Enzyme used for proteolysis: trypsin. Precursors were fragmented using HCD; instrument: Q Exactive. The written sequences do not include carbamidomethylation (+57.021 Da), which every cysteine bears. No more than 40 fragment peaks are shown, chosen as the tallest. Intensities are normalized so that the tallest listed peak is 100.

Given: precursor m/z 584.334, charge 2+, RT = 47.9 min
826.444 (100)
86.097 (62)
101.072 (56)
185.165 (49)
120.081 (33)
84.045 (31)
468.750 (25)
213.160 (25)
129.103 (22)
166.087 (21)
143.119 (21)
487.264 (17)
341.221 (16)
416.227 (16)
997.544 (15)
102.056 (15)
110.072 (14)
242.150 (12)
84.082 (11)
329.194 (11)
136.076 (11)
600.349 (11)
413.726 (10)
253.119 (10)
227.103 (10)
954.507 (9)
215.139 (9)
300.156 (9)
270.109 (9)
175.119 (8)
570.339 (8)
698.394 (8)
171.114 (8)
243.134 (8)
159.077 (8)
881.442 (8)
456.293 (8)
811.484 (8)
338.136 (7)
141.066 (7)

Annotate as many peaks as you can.
84.05 is immonium E-H2O, 86.10 is immonium L/I, 101.07 is immonium Q, 102.06 is immonium E, 143.12 is a2, 171.11 is b2, 175.12 is y1, 456.29 is y4, 570.34 is y5, 698.39 is y6, 811.48 is y7, 997.54 is y9

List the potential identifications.
AVGELQNPAIR (prob. 0.95)
Looks chimeric with: VIQPELASPGR (2+), giving 213.16 is b2, 329.19 is y3, 341.22 is b3, 416.23 is y4, 487.26 is y5, 600.35 is y6, 826.44 is y8, 954.51 is y9